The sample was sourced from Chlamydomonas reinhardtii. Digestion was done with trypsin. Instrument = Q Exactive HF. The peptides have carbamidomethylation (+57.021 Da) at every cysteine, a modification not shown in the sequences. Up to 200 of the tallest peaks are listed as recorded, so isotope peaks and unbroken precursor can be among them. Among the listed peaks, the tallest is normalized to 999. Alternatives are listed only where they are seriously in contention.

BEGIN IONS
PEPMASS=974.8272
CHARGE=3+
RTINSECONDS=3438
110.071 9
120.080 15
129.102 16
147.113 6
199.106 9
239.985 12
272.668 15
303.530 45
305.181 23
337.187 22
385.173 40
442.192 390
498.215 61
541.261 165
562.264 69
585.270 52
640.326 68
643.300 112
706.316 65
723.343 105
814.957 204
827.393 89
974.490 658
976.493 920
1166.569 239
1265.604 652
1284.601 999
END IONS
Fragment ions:
110.071 H immonium
120.080 F immonium
129.102 y1-18
147.113 y1
199.106 int. PT
305.181 y3
385.173 b3
442.192 b4
498.215 int. PGDEV
541.261 b5
562.264 y5
585.270 y11-18^2
640.326 b6
1166.569 b11
1284.601 y12
Putative peptide: (+27.99)-VEQGVVKPGDEVIFLPTHTTANPCTGK, possible
Observed mass: 2921.460 Da